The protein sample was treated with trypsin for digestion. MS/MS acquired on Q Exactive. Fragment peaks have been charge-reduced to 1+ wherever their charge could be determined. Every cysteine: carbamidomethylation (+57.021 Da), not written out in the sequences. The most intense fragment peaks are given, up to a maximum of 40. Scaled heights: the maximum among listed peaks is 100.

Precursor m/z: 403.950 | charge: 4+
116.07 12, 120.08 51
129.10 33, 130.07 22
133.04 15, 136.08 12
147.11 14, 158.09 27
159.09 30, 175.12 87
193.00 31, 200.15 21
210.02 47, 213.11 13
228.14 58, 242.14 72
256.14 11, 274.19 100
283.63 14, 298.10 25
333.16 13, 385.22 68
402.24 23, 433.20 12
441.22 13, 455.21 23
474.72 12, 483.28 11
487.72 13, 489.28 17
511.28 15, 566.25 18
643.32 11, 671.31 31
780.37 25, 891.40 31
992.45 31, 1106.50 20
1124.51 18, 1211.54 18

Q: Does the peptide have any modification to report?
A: None to report.

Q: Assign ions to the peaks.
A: y2 = 274.19; y1 = 175.12; y3-NH3 = 385.22; b2 = 228.14; b8-H2O = 992.45; b5 = 671.31; b7-H2O = 891.40; imm(W) = 159.09; y1-NH3 = 158.09; int CH = 298.10; y3 = 402.24; b7++ = 455.21; a2 = 200.15; b9-H2O = 1106.50; b10 = 1211.54; b9 = 1124.51; y4 = 489.28; imm(C(cam)) = 133.04; b4 = 511.28; a4 = 483.28; a5 = 643.32; b4++ = 256.14

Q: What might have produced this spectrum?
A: RAPWCHTTNSQVR
Conf.: 99%

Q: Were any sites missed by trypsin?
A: 1: after R1.

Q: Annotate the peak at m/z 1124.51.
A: m/z 1124.51 = b9; the first 9 residues (RAPWCHTTN), charge 1+.

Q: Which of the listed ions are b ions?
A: b2, b4, b5, b7, b9 and b10.

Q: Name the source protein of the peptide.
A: Plasminogen (PLG, P00747), residues 331 to 343.